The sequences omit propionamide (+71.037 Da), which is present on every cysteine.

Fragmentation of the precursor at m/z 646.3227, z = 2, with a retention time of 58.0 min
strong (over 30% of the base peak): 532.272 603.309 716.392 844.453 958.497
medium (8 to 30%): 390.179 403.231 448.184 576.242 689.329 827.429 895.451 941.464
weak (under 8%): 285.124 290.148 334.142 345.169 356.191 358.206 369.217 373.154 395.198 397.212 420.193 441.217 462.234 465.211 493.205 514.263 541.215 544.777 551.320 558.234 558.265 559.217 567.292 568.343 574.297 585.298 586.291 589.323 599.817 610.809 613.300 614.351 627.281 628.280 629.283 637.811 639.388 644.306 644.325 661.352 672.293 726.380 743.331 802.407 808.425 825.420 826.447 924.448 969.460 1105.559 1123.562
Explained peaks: 603.31 y5; 716.39 y6; 844.45 y7; 532.27 y4; 958.50 y8; 827.43 y7-NH3; 576.24 b5; 448.18 b4; 941.46 y8-NH3; 403.23 y3; 390.18 internal FNQ; 689.33 b6; 559.22 b5-NH3; 610.81 y10²⁺; 585.30 y5-H2O; 558.23 b5-H2O; 586.29 y5-NH3; 637.81 precursor-NH3²⁺; 544.78 y9-NH3²⁺; 826.45 y7-H2O; 290.15 y2; 514.26 y4-H2O; 743.33 b7-NH3; 1105.56 y9; 672.29 b6-NH3; 356.19 internal NQL; 334.14 b3
Rank 1: ADFNQLAELDR
Estimated confidence: 99%
Modified residues: none; Error: +8.1 ppm; Intensity explained: 74%; Bonds covered: 9 of 10; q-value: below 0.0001; Source protein: Spectrin alpha chain, non-erythrocytic 1 (SPTAN1, Q13813); Protein positions: 2145-2155; Species: Homo sapiens; Precursor neutral mass: 1290.631 Da; Order taken from the database: D10-R11

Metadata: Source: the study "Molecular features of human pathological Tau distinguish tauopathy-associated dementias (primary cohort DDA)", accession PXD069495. The material is from Homo sapiens. Experimental condition: material: cerebral cortex; clinical group: Alzheimer disease; extract: sarkosyl-insoluble fraction. Enzymatic digestion was performed using trypsin. Mass spectrometer: timsTOF Pro.